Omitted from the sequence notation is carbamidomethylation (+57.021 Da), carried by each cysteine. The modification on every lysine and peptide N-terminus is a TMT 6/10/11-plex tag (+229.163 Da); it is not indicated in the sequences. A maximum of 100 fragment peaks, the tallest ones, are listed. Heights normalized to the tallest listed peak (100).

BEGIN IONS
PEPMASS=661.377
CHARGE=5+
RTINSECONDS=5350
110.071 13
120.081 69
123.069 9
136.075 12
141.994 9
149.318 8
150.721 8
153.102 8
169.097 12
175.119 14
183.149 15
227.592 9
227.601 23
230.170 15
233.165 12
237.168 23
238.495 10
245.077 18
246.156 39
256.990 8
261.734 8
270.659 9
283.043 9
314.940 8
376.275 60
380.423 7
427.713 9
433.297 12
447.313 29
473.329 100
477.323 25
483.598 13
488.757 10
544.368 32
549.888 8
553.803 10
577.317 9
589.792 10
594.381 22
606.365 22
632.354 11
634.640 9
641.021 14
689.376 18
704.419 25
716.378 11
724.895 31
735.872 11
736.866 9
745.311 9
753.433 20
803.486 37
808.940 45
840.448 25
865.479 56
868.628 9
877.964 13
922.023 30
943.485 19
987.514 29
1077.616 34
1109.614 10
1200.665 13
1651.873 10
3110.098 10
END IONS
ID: AFEEAEKNAPAIIFIDELDAIAPK 99%
Molecular formula: C144[13C]12H247N30[15N]3O44; Theoretical neutral mass: 3301.8418 Da; Protein match: Transitional endoplasmic reticulum ATPase (Vcp, Q01853); Location: 289-312; Protein's organism: Mus musculus; Observed mass: 3301.849 Da; Order not fixed by the main ion series: A1-E3, E4-K7, P10-A11, F14-I15, E17-I21
Ions assigned: imm F = 120.081, AP internal = 169.097, cleaved tag = 230.170, y2++ = 237.168, DE internal = 245.077, y1+ = 376.275, y2+ = 473.329, y3+ = 544.368, b3+ = 577.317, b7++ = 632.354, b8++ = 689.376, b9-NH3++ = 716.378, b9++ = 724.895, b11++ = 808.940, b12++ = 865.479, b13++ = 922.023, b16++ = 1109.614, y9+ = 1200.665

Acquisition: This sample is of Mus musculus origin. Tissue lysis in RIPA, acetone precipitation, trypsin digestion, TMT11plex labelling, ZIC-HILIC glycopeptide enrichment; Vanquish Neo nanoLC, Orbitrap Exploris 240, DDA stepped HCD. Sample details: strain: C57BL/6N; sex: male and female mixed in TMT set. The digesting enzyme was trypsin. MS instrument: Orbitrap Exploris 240 | fragmentation: HCD.